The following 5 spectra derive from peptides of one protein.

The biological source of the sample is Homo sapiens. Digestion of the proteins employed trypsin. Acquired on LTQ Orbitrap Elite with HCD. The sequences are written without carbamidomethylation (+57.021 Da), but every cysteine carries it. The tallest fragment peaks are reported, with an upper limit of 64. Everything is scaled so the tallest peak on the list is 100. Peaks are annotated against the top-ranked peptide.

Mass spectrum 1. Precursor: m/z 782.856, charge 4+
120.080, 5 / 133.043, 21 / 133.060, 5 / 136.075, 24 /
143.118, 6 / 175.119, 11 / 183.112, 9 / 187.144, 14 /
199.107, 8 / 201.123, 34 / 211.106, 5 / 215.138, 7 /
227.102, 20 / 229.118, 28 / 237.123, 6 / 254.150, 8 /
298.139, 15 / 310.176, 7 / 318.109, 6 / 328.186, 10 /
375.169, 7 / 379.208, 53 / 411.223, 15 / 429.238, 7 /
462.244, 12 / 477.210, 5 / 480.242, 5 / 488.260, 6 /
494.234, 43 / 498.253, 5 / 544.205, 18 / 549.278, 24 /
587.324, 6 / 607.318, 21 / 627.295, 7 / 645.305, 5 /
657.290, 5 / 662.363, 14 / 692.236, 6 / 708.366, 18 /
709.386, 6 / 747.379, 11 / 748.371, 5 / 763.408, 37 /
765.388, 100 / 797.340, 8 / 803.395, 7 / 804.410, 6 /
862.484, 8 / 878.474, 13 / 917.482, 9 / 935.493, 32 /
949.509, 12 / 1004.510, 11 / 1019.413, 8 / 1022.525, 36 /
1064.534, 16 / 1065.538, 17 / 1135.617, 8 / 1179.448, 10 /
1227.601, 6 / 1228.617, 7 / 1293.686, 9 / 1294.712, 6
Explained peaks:
  175.119 y1+
  379.208 y3+
  494.234 y4+
  607.318 y5+
  708.366 y6+
  765.388 y7+
  878.474 y8+
  935.493 y9+
  1022.525 y10+
  1135.617 y11+
  1293.686 y13+
  229.118 b2+
  328.186 b3+
  429.238 b4+
  645.305 b6+
  1019.413 b10+
  1179.448 b11+
  477.210 y4-NH3+
  747.379 y7-H2O+
  917.482 y9-H2O+
  1004.510 y10-H2O+
  211.106 b2-H2O+
  310.176 b3-H2O+
  411.223 b4-H2O+
  498.253 b5-H2O+
  627.295 b6-H2O+
  201.123 a2+
  199.107 int PE-CO
  227.102 int PE
  298.139 int PEA
  318.109 int AMD
  544.205 int PEAMD
  657.290 int PEAMDL
  120.080 imm(F)
  133.043 imm(C(cam))
Top hit: EVVTSEDGSDCPEAMDLGTLSGIGTLDGFR 99%
Apparently also in the isolation window: LTCLVTDLTTYDSVTISWTR, charge 3, m/z 782.40; its peaks: b2+ 215.138, b3+ 375.169, y3+ 462.244, y4+ 549.278, b5+ 587.324, y5+ 662.363, y6+ 763.408, b7+ 803.395, y8+ 949.509, y9+ 1064.534, y10+ 1227.601

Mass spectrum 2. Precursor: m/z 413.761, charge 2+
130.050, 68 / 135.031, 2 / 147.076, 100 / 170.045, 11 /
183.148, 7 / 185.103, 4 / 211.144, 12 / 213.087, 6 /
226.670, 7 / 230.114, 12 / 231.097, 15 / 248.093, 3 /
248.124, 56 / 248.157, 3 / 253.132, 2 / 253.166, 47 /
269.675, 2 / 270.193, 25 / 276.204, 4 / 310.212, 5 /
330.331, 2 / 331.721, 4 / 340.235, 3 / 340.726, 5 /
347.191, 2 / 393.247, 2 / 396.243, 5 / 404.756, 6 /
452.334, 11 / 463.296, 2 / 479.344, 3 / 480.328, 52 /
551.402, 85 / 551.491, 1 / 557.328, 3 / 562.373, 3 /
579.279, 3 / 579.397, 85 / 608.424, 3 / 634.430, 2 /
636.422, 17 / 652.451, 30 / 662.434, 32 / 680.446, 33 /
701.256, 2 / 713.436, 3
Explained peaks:
  147.076 y1+
  248.124 y2+
  347.191 y3+
  557.328 y5+
  713.436 y6+
  270.193 b2+
  480.328 b4+
  579.397 b5+
  680.446 b6+
  340.726 b6++
  130.050 y1-NH3+
  230.114 y2-H2O+
  231.097 y2-NH3+
  253.166 b2-NH3+
  562.373 b5-NH3+
  662.434 b6-H2O+
  331.721 b6-H2O++
  452.334 a4+
  551.402 a5+
  652.451 a6+
  404.756 prec-H2O++
  183.148 int PL-CO
  211.144 int PL
  310.212 int PLV
Top hit: IRPLVTQ 99%

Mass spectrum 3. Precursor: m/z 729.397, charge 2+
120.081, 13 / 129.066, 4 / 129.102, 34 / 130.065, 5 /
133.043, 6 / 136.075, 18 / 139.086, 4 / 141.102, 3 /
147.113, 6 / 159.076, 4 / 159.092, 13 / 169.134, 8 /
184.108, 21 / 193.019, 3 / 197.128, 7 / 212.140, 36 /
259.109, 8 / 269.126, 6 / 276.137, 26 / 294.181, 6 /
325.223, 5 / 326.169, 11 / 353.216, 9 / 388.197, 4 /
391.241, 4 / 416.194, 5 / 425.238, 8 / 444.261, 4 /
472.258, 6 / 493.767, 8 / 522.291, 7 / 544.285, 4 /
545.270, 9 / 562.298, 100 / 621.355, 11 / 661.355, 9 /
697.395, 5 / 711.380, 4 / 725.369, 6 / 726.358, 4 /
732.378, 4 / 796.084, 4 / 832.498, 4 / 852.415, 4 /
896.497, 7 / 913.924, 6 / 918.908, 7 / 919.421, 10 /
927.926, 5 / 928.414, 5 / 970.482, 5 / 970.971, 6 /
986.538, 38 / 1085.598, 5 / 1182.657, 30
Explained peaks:
  147.113 y1+
  294.181 y2+
  562.298 y5+
  986.538 y9+
  493.767 y9++
  1085.598 y10+
  1182.657 y11+
  276.137 b2+
  472.258 b4+
  896.497 b8+
  129.102 y1-H2O+
  545.270 y5-NH3+
  212.140 b2-CH4SO+
  259.109 b2-NH3+
  444.261 a4+
  697.395 prec-CH4SO++
  169.134 int PV-CO
  197.128 int PV
  269.126 int PGN
  325.223 int KPV
  326.169 int PDL
  416.194 int PGNF
  425.238 int VPDL
  522.291 int PVPDL
  120.081 imm(F)
Top hit: M(ox)KPVPDLVPGNFK 99%

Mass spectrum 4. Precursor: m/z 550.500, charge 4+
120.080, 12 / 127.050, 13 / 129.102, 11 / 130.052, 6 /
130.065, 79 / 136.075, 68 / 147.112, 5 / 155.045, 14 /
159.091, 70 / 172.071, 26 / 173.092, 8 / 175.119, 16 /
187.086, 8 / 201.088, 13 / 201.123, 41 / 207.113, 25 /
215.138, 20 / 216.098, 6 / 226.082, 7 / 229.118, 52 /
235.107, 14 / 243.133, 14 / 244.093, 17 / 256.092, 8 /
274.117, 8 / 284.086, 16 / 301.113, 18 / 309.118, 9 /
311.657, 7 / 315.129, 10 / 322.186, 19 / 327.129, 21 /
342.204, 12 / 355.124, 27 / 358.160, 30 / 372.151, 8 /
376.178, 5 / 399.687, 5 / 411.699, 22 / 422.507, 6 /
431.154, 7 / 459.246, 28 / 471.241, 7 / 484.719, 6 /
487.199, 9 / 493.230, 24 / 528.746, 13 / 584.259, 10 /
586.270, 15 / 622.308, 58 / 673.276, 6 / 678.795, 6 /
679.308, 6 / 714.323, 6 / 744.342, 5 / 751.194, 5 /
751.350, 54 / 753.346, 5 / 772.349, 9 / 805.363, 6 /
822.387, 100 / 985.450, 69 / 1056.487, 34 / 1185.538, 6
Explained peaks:
  175.119 y1+
  322.186 y2+
  459.246 y3+
  622.308 y4+
  311.657 y4++
  751.350 y5+
  376.178 y5++
  822.387 y6+
  411.699 y6++
  985.450 y7+
  493.230 y7++
  1056.487 y8+
  528.746 y8++
  1185.538 y9+
  678.795 y11++
  714.323 y12++
  229.118 b2+
  342.204 b3+
  471.241 b4+
  586.270 b5+
  772.349 b6+
  805.363 y6-NH3+
  484.719 y7-NH3++
  584.259 y9-H2O++
  201.123 a2+
  172.071 int GN
  173.092 int EA-CO
  201.088 int EA
  207.113 int AY-CO
  215.138 int EL-CO
  216.098 int NE-CO
  226.082 int NE-H2O
  235.107 int AY
  243.133 int EL
  244.093 int NE
  301.113 int GNE
  315.129 int NEA
  358.160 int LED
  372.151 int AGNE
  431.154 int EDW
  487.199 int ELED
  120.080 imm(F)
  136.075 imm(Y)
  159.091 imm(W)
Top hit: VELEDWAGNEAYAEYHFR 99%

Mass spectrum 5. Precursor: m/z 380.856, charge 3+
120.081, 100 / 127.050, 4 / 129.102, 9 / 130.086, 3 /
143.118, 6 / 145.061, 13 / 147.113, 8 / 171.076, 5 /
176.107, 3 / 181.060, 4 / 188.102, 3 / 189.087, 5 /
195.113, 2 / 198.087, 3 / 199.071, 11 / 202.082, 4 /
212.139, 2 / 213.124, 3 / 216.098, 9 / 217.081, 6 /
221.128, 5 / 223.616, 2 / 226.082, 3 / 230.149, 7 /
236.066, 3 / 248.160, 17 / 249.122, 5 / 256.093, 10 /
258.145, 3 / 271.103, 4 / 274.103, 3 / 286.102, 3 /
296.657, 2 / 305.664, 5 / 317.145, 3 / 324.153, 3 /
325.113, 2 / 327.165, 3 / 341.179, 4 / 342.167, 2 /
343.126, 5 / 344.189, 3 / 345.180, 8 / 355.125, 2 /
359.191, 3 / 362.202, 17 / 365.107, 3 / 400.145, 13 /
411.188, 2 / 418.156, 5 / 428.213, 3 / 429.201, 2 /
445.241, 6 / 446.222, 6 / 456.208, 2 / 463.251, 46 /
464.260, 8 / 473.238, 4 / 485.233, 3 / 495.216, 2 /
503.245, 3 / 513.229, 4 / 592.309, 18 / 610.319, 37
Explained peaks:
  147.113 y1+
  248.160 y2+
  362.202 y3+
  463.251 y4+
  610.319 y5+
  305.664 y5++
  145.061 b2+
  274.103 b3+
  418.156 b5+
  129.102 y1-H2O+
  130.086 y1-NH3+
  230.149 y2-H2O+
  344.189 y3-H2O+
  345.180 y3-NH3+
  445.241 y4-H2O+
  446.222 y4-NH3+
  223.616 y4-NH3++
  592.309 y5-H2O+
  296.657 y5-H2O++
  127.050 b2-H2O+
  256.093 b3-H2O+
  343.126 b4-H2O+
  400.145 b5-H2O+
  513.229 b6-H2O+
  188.102 int TN-CO
  189.087 int SE-CO
  198.087 int TN-H2O
  199.071 int SE-H2O
  216.098 int TN
  217.081 int SE
  221.128 int FT-CO
  249.122 int FT
  258.145 int SGI
  317.145 int TNT
  120.081 imm(F)
Top hit: GSESGIFTNTK 99%

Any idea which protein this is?
Fibrinogen alpha chain (FGA, P02671).

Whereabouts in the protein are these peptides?
MKPVPDLVPGNFK (226-238), EVVTSEDGSDCPEAMDLGTLSGIGTLDGFR (481-510), GSESGIFTNTK (548-558), VELEDWAGNEAYAEYHFR (726-743), IRPLVTQ (860-866).

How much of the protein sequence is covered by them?
Together they cover 79 out of 866 residues (9%).